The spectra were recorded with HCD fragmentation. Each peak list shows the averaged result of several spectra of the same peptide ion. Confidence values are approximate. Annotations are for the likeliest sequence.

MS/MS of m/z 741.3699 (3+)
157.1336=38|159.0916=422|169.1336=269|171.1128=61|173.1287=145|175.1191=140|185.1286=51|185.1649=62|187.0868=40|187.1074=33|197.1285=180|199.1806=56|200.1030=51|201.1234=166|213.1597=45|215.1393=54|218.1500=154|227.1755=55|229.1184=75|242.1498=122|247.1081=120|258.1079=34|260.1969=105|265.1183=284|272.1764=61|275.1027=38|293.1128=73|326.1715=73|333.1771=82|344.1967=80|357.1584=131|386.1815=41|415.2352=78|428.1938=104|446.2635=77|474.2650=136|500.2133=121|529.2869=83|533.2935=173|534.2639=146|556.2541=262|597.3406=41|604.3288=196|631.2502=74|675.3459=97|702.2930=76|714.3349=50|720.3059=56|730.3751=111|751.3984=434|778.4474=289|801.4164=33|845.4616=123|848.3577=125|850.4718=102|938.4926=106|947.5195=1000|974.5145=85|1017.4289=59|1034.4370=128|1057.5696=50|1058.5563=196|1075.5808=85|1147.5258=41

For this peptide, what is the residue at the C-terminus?
Lysine, symbol K.

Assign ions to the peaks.
y2 (218.1500); y3 (333.1771); y4 (446.2635); y5 (533.2935); y6 (604.3288); y7 (751.3984); y8 (850.4718); y9 (947.5195); y9^2 (474.2650); y10 (1075.5808); b2 (293.1128); b6 (720.3059); b7 (848.3577); b8 (1034.4370); b9 (1147.5258); y2-NH3 (201.1234); y10-H2O (1057.5696); y10-NH3 (1058.5563); y10-H2O^2 (529.2869); b2-H2O (275.1027); b4-H2O (500.2133); b5-H2O (631.2502); b6-H2O (702.2930); a2 (265.1183); int. PV-CO (169.1336); int. PV (197.1285); int. AQ (200.1030); int. LD (229.1184); int. LQ (242.1498); int. PVF (344.1967); int. PQM (357.1584); int. AQW (386.1815); int. PVFA (415.2352); int. PQMA (428.1938); int. PQMAQ (556.2541); imm W (159.0916)

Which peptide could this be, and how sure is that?
1) EYPQMAQWLQPVFASLDAK, near certain

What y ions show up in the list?
y2, y3, y4, y5, y6, y7, y8, y9 and y10.

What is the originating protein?
Glycine betaine-binding protein YehZ (yehZ, P33362), residues 256 to 274.